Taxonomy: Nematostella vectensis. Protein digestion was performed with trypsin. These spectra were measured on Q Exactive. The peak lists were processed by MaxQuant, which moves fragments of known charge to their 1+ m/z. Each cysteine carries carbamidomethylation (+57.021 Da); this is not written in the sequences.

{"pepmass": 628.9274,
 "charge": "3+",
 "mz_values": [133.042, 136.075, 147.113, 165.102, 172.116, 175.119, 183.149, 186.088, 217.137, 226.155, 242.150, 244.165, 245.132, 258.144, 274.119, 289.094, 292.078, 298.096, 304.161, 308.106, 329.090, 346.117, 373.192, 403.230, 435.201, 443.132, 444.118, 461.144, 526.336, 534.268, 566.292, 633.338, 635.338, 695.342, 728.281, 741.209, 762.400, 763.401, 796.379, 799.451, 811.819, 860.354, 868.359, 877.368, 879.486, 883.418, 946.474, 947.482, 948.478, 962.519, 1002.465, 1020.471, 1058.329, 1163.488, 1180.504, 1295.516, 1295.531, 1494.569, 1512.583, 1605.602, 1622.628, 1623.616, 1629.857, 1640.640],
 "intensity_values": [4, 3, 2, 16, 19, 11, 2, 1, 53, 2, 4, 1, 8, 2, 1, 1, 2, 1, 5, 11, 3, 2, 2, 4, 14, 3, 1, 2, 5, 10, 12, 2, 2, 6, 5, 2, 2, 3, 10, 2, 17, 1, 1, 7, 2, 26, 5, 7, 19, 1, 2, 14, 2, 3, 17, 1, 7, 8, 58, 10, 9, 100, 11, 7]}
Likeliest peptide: MLQGCDCHSTEYVER
Match probability: 0.99
Runners-up: n/a
Modifications: only the fixed ones
Elemental formula: C75H117N23O28S3
Theoretical neutral mass: 1883.7601 Da
Cleavages seen: 14 of 14
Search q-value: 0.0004
Matched peaks: 175.119 -> y1, 304.161 -> y2, 403.230 -> y3, 566.292 -> y4, 695.342 -> y5, 796.379 -> y6, 883.418 -> y7, 1020.471 -> y8, 1180.504 -> y9, 1295.531 -> y10, 728.281 -> y11²⁺, 1512.583 -> y12, 1640.640 -> y13, 877.368 -> y14²⁺, 245.132 -> b2, 373.192 -> b3, 1002.465 -> y8-H2O, 1163.488 -> y9-NH3, 1494.569 -> y12-H2O, 1622.628 -> y13-H2O, 1623.616 -> y13-NH3, 811.819 -> y13-H2O²⁺, 868.359 -> y14-H2O²⁺, 217.137 -> a2, 186.088 -> internal QG, 242.150 -> internal LQ, 298.096 -> internal CH, 346.117 -> internal QGC, 461.144 -> internal QGCD, 133.042 -> Imm-C(cam), 136.075 -> Imm-Y